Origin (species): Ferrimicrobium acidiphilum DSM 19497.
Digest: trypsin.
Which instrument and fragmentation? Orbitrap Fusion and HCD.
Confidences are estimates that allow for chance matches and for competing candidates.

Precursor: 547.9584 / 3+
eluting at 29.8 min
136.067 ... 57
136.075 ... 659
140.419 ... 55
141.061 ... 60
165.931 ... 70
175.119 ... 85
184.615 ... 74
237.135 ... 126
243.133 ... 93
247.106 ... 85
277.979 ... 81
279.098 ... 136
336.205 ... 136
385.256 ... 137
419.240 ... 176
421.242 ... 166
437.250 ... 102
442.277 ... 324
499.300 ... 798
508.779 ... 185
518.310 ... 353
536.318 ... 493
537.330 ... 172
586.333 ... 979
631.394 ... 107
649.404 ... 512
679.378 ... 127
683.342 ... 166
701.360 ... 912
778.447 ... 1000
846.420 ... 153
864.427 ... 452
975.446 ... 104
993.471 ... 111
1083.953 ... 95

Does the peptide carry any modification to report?
No modification to report.

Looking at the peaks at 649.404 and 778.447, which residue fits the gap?
The step is 129.043; glutamate (E) has residue mass 129.043 and matches it.

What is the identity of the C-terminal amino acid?
Arginine [R].

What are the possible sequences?
#1 VHVTVLEYDSGGPLR (very strong)

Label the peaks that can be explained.
Imm-Y (136.075), y1 (175.119), y3-17^2 (184.615), b2 (237.135), int. LE (243.133), int. YD (279.098), b3 (336.205), y3 (385.256), b4-18 (419.240), b4 (437.250), y4 (442.277), y5 (499.300), b5-18 (518.310), b5 (536.318), y6 (586.333), b6-18 (631.394), b6 (649.404), y7-18 (683.342), y7 (701.360), b7 (778.447), y8-18 (846.420), y8 (864.427), y9-18 (975.446), y9 (993.471)

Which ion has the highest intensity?
m/z 778.447 = b7; the first 7 residues (VHVTVLE), charge 1+.